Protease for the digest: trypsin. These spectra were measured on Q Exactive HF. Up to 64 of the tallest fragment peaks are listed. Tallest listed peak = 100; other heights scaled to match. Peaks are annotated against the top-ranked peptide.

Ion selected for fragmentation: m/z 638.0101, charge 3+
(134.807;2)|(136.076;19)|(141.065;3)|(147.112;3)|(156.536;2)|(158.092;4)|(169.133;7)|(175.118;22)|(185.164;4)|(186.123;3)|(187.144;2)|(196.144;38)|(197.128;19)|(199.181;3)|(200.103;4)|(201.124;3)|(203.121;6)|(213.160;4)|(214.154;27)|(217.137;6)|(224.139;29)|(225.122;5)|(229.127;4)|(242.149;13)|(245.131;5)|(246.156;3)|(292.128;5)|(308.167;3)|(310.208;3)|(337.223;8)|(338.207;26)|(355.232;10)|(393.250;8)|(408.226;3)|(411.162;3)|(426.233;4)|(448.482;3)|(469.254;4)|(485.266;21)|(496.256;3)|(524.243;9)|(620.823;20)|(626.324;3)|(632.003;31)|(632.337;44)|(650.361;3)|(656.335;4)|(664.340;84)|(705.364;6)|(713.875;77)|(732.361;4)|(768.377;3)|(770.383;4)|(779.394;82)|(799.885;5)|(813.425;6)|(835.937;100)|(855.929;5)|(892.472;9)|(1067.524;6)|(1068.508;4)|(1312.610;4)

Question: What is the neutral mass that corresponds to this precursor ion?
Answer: 1911.008 Da. Working: subtract the proton mass 1.00728 from the m/z, then multiply by 3.

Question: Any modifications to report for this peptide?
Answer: No modification to report.

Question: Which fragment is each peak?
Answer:
- y1, 175.118
- y2, 246.156
- y5, 650.361
- y6, 813.425
- y7++, 485.266
- y10++, 620.823
- y11++, 664.340
- y12++, 713.875
- y13++, 779.394
- y14++, 835.937
- y15++, 892.472
- b2, 242.149
- b3, 355.232
- y1-NH3, 158.092
- y2-NH3, 229.127
- y8-NH3, 1067.524
- y12-NH3++, 705.364
- y13-H2O++, 770.383
- b2-H2O, 224.139
- b2-NH3, 225.122
- b3-H2O, 337.223
- b3-NH3, 338.207
- a2, 214.154
- precursor-H2O+++, 632.003
- precursor-NH3+++, 632.337
- LM-CO internal, 217.137
- LM internal, 245.131
- YQ internal, 292.128
- Imm-Y, 136.076

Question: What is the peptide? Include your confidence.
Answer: QLLMVSGVDRYYQIAR
Match confidence: 99%
Alternatives: none

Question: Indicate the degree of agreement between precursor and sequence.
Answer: Calc. m/z 638.0085, error +2.5 ppm.